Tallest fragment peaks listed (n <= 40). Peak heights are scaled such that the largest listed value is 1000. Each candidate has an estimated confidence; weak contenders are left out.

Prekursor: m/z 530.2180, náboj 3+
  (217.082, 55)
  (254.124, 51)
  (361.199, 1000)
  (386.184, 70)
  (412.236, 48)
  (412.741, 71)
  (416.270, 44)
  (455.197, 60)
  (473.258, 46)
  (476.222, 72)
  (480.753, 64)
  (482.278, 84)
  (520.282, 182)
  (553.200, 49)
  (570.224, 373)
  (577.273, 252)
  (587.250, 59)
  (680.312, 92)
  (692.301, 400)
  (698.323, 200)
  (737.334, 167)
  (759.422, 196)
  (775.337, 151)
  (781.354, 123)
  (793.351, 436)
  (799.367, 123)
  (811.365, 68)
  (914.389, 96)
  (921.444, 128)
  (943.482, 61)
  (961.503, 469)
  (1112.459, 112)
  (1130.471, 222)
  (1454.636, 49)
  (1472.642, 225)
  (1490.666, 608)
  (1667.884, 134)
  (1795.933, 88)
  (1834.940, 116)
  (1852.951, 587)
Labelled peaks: y2 = 361.20, y3 = 476.22, y4 = 577.27, y5 = 692.30, y6 = 793.35, y7 = 921.44, y6-H2O = 775.34, b2-NH3 = 254.12, b4-H3PO4 = 455.20, b5-H3PO4 = 570.22, b6-H3PO4 = 698.32, b7-H3PO4 = 799.37, b10-H3PO4 = 1130.47, int TD = 217.08
Best candidate: NRDS[Phospho]DKTDTDWR - confident
Mods: phosphorylation on S4 | Theoretical neutral mass: 1587.6315 Da | Precursor error: +0.4 ppm | Explained intensity: 47% | Bond coverage: 6 of 11 | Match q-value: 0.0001 | Protein match: Eukaryotic translation initiation factor 4B (EIF4B, P23588) | Protein's organism: Homo sapiens

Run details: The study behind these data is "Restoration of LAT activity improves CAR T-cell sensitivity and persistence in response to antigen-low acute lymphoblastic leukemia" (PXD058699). Sampled organism(s): Homo sapiens. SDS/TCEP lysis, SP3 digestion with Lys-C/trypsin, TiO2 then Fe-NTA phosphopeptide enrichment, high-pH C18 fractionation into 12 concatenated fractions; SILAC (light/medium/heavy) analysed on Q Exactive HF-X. The peptides result from digestion with trypsin. Acquisition was done on Q Exactive HF-X. The software merged each recognised isotope cluster into one peak at charge 1.